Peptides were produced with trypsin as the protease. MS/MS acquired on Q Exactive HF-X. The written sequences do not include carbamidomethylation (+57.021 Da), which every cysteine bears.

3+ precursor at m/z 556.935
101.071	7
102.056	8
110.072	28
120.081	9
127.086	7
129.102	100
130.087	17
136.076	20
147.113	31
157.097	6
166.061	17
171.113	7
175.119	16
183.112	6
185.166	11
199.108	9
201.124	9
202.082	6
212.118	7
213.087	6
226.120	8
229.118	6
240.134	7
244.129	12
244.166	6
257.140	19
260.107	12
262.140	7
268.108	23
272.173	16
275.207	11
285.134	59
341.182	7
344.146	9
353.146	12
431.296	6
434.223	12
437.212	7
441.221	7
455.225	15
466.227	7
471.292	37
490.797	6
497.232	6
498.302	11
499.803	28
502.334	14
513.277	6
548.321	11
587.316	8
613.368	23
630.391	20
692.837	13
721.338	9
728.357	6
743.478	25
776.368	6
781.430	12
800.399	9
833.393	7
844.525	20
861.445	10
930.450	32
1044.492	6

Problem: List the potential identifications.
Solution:
#1 FHPDKNPGDQVTADK | almost certain, 99%

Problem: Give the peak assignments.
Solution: Q immonium 101.071, H immonium 110.072, F immonium 120.081, y1-H2O 129.102, y1-NH3 130.087, y1 147.113, y2-H2O 244.129, a2 257.140, y2 262.140, b2 285.134, int PDK 341.182, y4 434.223, int PDKN 455.225, int PGDQV 497.232, y13^2+ 692.837, b6-H2O 721.338, y7 776.368, y8 833.393, y9 930.450, y10 1044.492

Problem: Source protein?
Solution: DnaJ homolog subfamily B member 13 (DPMN_045774, A0A9D4D5I5, Dreissena polymorpha), residues 31 to 45.

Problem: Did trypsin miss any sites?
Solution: 1 in total, after K5.

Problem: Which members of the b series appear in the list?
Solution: b2.

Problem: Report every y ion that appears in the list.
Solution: y1, y2, y4, y7, y8, y9, y10 and y13.